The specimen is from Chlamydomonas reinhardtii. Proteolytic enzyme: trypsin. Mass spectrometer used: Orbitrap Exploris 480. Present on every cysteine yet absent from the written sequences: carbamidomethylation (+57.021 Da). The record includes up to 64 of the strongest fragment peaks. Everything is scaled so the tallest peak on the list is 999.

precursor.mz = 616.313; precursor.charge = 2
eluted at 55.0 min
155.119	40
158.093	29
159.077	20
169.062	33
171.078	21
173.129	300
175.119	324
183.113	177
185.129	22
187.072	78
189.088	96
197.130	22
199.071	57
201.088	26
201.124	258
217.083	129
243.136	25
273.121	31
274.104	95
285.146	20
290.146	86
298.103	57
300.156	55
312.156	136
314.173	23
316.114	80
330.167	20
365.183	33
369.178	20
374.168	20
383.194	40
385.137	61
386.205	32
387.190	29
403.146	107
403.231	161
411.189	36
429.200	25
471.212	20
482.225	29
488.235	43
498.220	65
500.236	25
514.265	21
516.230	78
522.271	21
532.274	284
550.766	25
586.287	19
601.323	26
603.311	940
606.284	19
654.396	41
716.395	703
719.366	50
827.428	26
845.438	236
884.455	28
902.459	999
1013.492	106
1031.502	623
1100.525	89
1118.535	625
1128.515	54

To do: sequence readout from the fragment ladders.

The precursor ion at m/z 616.313 carries charge 2+, so its neutral mass is 1230.611 Da.

Start at 19.018 (water plus a proton) and follow the y series from the C-terminus:
y1 175.119: +156.101 = R
y2 290.146: +115.027 = D
y3 403.231: +113.085 = L/I
y4 532.274: +129.043 = E
y5 603.311: +71.037 = A
y6 716.395: +113.084 = L/I
y7 845.438: +129.043 = E
y8 902.459: +57.021 = G
y9 1031.502: +129.043 = E
y10 1118.535: +87.033 = S
From the last y ion to the intact peptide (MH+): 113.08 = L/I

b series, N-terminal residue first, counted from a proton (1.007):
b2 201.124: +200.117 = a gap that may be L/I + S, or T + V (this step gives no order)
b3 330.167: +129.043 = E
b4 387.190: +57.023 = G
b5 516.230: +129.040 = E

The assignment is LSEGEIAELDR, and calculation gives its mass as 1230.609 Da. Telling L from I takes more than these masses.

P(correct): 0.99
What each peak is: 902.459 y8, 603.311 y5, 716.395 y6, 1118.535 y10, 1031.502 y9, 175.119 y1, 173.129 a2, 532.274 y4, 201.124 b2, 845.438 y7, 183.113 b2-H2O, 403.231 y3, 312.156 b3-H2O, 217.083 int SE, 403.146 int SEGE, 1013.492 y9-H2O, 189.088 int SE-CO, 274.104 int SEG, 1100.525 y10-H2O, 290.146 y2, 316.114 int EGE, 516.230 b5, 187.072 int EG, 498.220 b5-H2O, 298.103 int EGE-H2O, 199.071 int SE-H2O, 300.156 int GEI, 488.235 a5, 169.062 int EG-H2O, 386.205 y3-NH3, 273.121 y2-NH3, 158.093 y1-NH3, 387.190 b4, 884.455 y8-H2O, 827.428 y7-H2O, 201.088 int AE, 429.200 int EGEI, 550.766 y10-H2O(2+), 243.136 int EI, 314.173 int EIA, 185.129 int IA, 514.265 y4-H2O, 159.077 int EG-CO, 330.167 b3, 369.178 b4-H2O, 586.287 y5-NH3